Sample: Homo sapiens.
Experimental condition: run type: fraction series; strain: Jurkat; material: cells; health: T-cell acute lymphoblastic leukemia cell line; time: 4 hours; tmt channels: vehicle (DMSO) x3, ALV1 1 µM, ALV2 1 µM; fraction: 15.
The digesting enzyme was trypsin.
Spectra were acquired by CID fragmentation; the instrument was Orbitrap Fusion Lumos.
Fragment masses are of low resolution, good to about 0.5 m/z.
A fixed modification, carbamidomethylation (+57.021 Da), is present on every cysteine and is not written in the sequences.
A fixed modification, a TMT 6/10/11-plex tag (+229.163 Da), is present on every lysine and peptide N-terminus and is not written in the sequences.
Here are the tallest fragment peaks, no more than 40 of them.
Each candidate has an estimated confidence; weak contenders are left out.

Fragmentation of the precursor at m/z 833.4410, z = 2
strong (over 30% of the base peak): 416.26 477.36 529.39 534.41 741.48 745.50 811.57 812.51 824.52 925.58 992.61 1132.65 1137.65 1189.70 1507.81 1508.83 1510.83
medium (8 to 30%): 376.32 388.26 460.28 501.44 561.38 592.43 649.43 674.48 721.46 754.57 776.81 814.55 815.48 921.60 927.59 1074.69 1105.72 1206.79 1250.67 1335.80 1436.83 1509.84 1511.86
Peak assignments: 376.32 (y1+) | 388.26 (a2+) | 416.26 (b2+) | 460.28 (y2-NH3+) | 477.36 (y2+) | 501.44 (a3+) | 529.39 (b3+) | 534.41 (y3+) | 649.43 (y4+) | 741.48 (b5+) | 824.52 (parent-H2O++) | 925.58 (y6+) | 1132.65 (b8+) | 1137.65 (y8+) | 1189.70 (b9+) | 1250.67 (y9+)
Rank 1: GELPDFQ(+0.98)DGTK (fairly high)
Elemental formula: C68[13C]8H118N14[15N]2O25
Calculated monoisotopic mass: 1664.8663 Da
Error: +0.7 ppm
Explained intensity: 57%
Bonds covered: 7 of 10
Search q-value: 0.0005
From protein: AH receptor-interacting protein (AIP, O00170)
Protein positions: 23-33
Protein's organism: Homo sapiens
Observed mass: 1664.867 Da